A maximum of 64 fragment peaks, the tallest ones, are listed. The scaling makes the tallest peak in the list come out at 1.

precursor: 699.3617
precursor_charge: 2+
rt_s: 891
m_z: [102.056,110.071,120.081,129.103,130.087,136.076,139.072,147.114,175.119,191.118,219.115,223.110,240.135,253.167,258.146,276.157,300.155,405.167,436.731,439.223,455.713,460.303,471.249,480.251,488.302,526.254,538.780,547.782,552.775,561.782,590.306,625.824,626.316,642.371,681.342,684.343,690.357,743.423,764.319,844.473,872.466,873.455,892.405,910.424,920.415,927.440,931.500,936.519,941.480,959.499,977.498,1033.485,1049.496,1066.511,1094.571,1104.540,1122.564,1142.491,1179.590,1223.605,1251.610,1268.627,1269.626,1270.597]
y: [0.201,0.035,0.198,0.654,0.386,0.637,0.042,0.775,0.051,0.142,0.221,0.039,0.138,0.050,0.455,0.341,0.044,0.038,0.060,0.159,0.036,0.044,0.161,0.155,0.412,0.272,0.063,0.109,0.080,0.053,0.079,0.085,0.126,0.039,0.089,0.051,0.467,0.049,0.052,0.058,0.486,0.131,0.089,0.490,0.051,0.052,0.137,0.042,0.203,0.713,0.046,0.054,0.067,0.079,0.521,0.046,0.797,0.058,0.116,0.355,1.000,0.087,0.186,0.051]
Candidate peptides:
  FALRPGTESYEK - 99%
Mods: none | Formula: C63H96N16O20 | Intensity explained: 88% | From protein: 3-hydroxyacyl-[acyl-carrier-protein] dehydratase FabZ (fabZ, A0A8S0WKZ2) | Species: Acididesulfobacillus acetoxydans | Order not fixed by the main ion series: P5-G6
Fragment assignments:
  147.114 y1 +K
  276.157 y2 +E
  439.223 y3 +Y
  526.254 y4 +S
  910.424 y8
  455.713 y8 2+
  1066.511 y9 +R
  1179.590 y10 +L
  590.306 y10 2+
  625.824 y11 2+ +A
  219.115 b2 +FA
  488.302 b4 +LR
  642.371 b6 +PG
  743.423 b7 +T
  872.466 b8 +E
  436.731 b8 2+
  959.499 b9 +S
  480.251 b9 2+
  1122.564 b10 +Y
  561.782 b10 2+
  1251.610 b11 +E
  626.316 b11 2+
  129.103 y1-H2O
  130.087 y1-NH3
  258.146 y2-H2O
  892.405 y8-H2O
  1049.496 y9-NH3
  941.480 b9-H2O
  471.249 b9-H2O 2+
  1104.540 b10-H2O
  552.775 b10-H2O 2+
  191.118 a2
  460.303 a4
  844.473 a8
  931.500 a9
  1094.571 a10
  1223.605 a11
  690.357 precursor-H2O 2+
  102.056 Imm-E
  120.081 Imm-F
  136.076 Imm-Y

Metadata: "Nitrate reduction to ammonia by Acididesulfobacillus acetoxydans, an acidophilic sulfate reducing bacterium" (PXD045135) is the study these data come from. Sampled organism(s): Acididesulfobacillus acetoxydans. Conditions of this sample: strain: DSM 29876; material: cells; medium: anoxic basal medium with glycerol and yeast extract; time: mid-exponential phase; treatment: nitrate as electron acceptor (20 mM nitrate). Digest: trypsin. Spectra were acquired by HCD fragmentation; the instrument was Orbitrap Exploris 480.